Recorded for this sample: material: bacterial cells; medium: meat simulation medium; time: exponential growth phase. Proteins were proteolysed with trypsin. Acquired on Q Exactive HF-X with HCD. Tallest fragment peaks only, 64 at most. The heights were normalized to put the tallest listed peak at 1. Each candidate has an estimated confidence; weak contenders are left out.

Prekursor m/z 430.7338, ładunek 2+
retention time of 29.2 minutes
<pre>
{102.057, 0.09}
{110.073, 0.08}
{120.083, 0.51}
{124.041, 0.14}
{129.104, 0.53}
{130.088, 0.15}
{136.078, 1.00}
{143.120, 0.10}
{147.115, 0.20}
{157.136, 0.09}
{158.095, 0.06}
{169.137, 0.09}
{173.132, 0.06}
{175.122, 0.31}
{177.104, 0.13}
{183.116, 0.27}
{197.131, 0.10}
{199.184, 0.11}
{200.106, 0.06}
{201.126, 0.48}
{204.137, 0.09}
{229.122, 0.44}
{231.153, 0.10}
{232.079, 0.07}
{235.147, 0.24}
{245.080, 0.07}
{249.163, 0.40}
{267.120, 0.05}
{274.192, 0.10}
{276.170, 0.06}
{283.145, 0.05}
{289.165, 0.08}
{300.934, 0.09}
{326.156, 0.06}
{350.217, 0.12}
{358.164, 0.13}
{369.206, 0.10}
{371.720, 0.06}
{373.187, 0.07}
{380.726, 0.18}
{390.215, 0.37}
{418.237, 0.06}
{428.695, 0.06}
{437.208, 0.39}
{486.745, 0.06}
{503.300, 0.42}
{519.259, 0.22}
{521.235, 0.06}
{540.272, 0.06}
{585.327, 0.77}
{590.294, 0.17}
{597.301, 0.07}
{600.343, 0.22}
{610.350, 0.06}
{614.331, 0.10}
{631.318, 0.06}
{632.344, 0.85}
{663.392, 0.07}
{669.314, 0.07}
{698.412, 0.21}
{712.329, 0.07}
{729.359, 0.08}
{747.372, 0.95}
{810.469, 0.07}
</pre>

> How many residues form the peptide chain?
Residue count: 7.

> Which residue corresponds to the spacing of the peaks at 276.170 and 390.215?
A difference of 114.045 is observed; it matches asparagine (N), residue mass 114.043.

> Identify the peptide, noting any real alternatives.
- LDEINTR (confident, 99%)

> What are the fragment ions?
y1 (175.122) | y2 (276.170) | y3 (390.215) | y4 (503.300) | y5 (632.344) | y6 (747.372) | b2 (229.122) | b3 (358.164) | y1-NH3 (158.095) | y3-NH3 (373.187) | y5-H2O (614.331) | y6-H2O (729.359) | b6-NH3 (669.314) | a2 (201.126) | imm E (102.057)

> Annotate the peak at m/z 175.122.
What appears at m/z 175.122 is y1, namely the last residue (R), charge 1+.

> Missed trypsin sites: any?
Missed sites: 0.

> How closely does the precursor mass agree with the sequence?
Calculated m/z: 430.7272; error: +15.2 ppm.